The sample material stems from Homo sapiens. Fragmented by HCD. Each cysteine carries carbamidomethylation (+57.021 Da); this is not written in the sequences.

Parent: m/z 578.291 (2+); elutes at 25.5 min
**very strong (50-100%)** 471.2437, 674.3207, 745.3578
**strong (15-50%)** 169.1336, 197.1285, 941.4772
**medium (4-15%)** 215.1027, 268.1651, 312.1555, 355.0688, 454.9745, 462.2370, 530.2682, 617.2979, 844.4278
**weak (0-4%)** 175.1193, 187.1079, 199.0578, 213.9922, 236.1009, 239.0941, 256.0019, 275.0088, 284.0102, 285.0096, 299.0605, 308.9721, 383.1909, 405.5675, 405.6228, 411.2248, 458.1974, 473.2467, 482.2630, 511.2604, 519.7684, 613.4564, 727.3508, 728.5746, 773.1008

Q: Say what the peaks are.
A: y1+ +R at 175.12, y5+ at 473.25, y6+ +G at 530.27, y7+ +S at 617.30, y8+ +G at 674.32, y9+ +A at 745.36, y10+ +V at 844.43, y11+ +P at 941.48, y11++ at 471.24, b2+ +VD at 215.10, b3+ +P at 312.16, b4+ +V at 411.22, b5+ +A at 482.26, y9-H2O+ at 727.35, y11-H2O++ at 462.24, a2+ at 187.11, int. PV-CO at 169.13, int. PV at 197.13, int. PVA at 268.17, int. DPVA at 383.19

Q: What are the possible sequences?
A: VDPVAGSGGPGSR (prob. 99%)

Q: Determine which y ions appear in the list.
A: y1, y5, y6, y7, y8, y9, y10 and y11.

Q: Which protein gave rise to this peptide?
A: CD2 antigen cytoplasmic tail-binding protein 2 (CD2BP2, O95400), residues 28 to 40.